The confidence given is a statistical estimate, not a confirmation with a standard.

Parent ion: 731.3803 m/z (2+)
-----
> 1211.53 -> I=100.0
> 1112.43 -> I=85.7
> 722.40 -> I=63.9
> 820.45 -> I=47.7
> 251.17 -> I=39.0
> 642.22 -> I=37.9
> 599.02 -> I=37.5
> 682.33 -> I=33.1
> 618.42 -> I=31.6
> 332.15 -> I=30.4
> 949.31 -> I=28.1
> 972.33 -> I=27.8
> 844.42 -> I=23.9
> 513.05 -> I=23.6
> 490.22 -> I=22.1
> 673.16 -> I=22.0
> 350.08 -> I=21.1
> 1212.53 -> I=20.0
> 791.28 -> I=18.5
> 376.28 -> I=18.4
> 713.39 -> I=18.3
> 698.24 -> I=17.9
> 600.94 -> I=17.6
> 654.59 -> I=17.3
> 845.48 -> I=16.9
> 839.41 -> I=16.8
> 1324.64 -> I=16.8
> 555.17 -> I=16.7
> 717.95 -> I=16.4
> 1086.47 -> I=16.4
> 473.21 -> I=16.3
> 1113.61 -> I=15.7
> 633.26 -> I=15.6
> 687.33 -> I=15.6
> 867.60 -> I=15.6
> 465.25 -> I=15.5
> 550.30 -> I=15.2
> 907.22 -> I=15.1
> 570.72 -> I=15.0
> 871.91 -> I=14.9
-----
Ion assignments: 376.28 is y1, 490.22 is y2, 618.42 is y3, 820.45 is y5, 949.31 is y6, 1112.43 is y7, 1211.53 is y8, 1324.64 is y9, 251.17 is b2, 350.08 is b3, 513.05 is b4, 642.22 is b5, 844.42 is b7, 972.33 is b8, 1086.47 is b9, 473.21 is y2-NH3, 332.15 is b3-H2O, 722.40 is precursor-H2O^2, 1113.61 is y7+i, 1212.53 is y8+i
Ranking:
#1 HLVYESDQNK(tmt) - 0.99
PTMs: a TMT 6/10/11-plex tag on K10
Formula: C61[13C]4H101N16[15N]O21
Monoisotopic mass: 1460.7462 Da
Precursor mass error: -0.1 ppm
Explained intensity: 65%
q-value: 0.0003
Observed mass: 1460.746 Da

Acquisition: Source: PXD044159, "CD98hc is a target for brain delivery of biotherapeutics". The sample material stems from Homo sapiens. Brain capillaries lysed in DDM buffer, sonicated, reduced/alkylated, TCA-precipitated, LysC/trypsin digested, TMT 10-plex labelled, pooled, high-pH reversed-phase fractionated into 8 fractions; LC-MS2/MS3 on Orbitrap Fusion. The proteins underwent trypsin digestion. Fragment spectra were generated by CID and measured on Orbitrap Fusion. Fragment m/z values are accurate only to about 0.5.